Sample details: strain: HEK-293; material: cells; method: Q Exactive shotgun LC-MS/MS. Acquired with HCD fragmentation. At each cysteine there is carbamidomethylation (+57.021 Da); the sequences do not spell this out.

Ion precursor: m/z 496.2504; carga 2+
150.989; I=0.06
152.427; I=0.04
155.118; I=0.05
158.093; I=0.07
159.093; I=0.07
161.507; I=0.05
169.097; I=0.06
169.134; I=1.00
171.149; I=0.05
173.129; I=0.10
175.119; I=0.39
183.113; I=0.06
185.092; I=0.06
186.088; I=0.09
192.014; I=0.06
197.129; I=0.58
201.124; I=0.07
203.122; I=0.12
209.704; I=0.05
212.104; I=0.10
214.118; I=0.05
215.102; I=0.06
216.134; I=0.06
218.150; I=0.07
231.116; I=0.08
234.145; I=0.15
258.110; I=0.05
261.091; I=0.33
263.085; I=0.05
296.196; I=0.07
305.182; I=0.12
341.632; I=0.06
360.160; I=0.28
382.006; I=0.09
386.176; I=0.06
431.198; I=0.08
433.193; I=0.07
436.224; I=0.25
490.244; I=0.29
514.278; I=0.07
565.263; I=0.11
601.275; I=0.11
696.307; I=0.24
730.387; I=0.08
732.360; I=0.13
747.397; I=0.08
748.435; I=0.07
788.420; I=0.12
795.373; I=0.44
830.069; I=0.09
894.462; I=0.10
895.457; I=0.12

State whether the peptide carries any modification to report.
No modification to report.

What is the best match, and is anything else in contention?
PVVMEMASK (prob. 0.99)

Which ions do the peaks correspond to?
- 234.145: y2
- 305.182: y3
- 436.224: y4
- 565.263: y5
- 696.307: y6
- 795.373: y7
- 197.129: b2
- 296.196: b3
- 216.134: y2-H2O
- 169.134: a2
- 203.122: VM-CO internal
- 231.116: VM internal
- 261.091: ME internal
- 360.160: VME internal